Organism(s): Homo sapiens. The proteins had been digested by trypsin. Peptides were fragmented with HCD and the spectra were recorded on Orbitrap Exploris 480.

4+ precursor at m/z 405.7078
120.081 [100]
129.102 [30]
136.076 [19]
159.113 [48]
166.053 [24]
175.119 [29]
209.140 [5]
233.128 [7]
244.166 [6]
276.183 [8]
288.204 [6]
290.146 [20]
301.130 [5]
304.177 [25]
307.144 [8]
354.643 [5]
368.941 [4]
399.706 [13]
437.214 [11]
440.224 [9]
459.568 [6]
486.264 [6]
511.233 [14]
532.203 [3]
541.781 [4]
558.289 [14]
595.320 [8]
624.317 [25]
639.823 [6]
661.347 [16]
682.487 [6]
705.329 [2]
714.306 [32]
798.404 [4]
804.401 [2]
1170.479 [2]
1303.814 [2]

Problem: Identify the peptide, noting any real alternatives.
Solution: RFPPYHVGQTFDR 99%

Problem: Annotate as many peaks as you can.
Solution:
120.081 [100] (imm. F)
129.102 [30] (n/a)
136.076 [19] (imm. Y)
159.113 [48] (n/a)
166.053 [24] (n/a)
175.119 [29] (y1)
209.140 [5] (n/a)
233.128 [7] (n/a)
244.166 [6] (n/a)
276.183 [8] (a2)
288.204 [6] (n/a)
290.146 [20] (y2)
301.130 [5] (int YH)
304.177 [25] (b2)
307.144 [8] (n/a)
354.643 [5] (n/a)
368.941 [4] (n/a)
399.706 [13] (b6++)
437.214 [11] (y3)
440.224 [9] (n/a)
459.568 [6] (n/a)
486.264 [6] (n/a)
511.233 [14] (n/a)
532.203 [3] (n/a)
541.781 [4] (b9++)
558.289 [14] (n/a)
595.320 [8] (n/a)
624.317 [25] (n/a)
639.823 [6] (n/a)
661.347 [16] (b5)
682.487 [6] (n/a)
705.329 [2] (y6-H2O)
714.306 [32] (n/a)
798.404 [4] (b6)
804.401 [2] (y7-H2O)
1170.479 [2] (n/a)
1303.814 [2] (n/a)

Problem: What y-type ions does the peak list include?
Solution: y1, y2 and y3.